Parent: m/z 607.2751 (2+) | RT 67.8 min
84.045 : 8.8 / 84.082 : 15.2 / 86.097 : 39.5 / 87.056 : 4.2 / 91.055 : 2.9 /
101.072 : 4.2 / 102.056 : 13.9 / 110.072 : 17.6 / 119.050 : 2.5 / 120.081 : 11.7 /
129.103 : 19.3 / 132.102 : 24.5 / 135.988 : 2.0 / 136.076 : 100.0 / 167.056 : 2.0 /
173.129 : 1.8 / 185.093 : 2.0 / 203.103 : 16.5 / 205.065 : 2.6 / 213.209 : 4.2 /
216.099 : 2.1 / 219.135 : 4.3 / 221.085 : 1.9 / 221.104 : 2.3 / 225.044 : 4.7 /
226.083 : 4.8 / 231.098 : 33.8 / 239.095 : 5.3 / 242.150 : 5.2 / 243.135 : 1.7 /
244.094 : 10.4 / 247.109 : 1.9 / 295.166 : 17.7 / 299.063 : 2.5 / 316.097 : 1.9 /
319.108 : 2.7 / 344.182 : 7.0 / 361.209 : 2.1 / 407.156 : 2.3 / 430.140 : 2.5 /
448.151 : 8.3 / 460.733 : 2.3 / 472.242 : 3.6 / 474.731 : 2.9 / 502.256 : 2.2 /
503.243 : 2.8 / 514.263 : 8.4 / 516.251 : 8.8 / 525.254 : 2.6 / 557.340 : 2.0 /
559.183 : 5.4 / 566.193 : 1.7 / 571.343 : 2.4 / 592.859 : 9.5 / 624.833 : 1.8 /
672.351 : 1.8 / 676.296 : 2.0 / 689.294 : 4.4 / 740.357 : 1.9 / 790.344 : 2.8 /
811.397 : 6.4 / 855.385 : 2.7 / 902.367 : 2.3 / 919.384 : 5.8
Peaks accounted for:
84.045  imm(E-H2O)
86.097  imm(L/I)
87.056  imm(N)
101.072  imm(Q)
102.056  imm(E)
132.102  y1
136.076  imm(Y)
203.103  a2
205.065  int. GM[+15.9949]
216.099  int. NE-CO
226.083  int. NE-H2O
231.098  b2
242.150  int. LQ
243.135  int. EL
244.094  int. NE
295.166  y2
319.108  int. GM[+15.9949]N
344.182  b3
407.156  int. NEY
448.151  int. GM[+15.9949]NE
472.242  b4
676.296  b6
790.344  b7
855.385  b8-CH4SO
902.367  b8-NH3
919.384  b8
Potential peptides:
1. TELQGM[+15.9949]NEYL, confident, 99%
Formula: C51H80N12O20S
Theoretical neutral mass: 1212.5333 Da
Error: +2.0 ppm
Intensity explained: 65%
Backbone bonds with an ion: 7 of 9
Protein: Chromodomain-helicase-DNA-binding protein 4 (CHD4, Q14839)
Protein's organism: Homo sapiens

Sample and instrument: Sample organism: Homo sapiens. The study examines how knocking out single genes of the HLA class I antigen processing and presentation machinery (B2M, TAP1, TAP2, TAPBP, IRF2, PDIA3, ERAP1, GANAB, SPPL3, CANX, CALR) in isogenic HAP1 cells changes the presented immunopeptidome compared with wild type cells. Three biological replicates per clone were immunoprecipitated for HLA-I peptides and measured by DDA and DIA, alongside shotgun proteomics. Sample details: strain: HAP1; material: cultured cells; extract: HLA class I immunopeptides (W6/32 immunoprecipitation). Sample preparation did not include digestion with a protease. Instrument and fragmentation method: Q Exactive HF, HCD.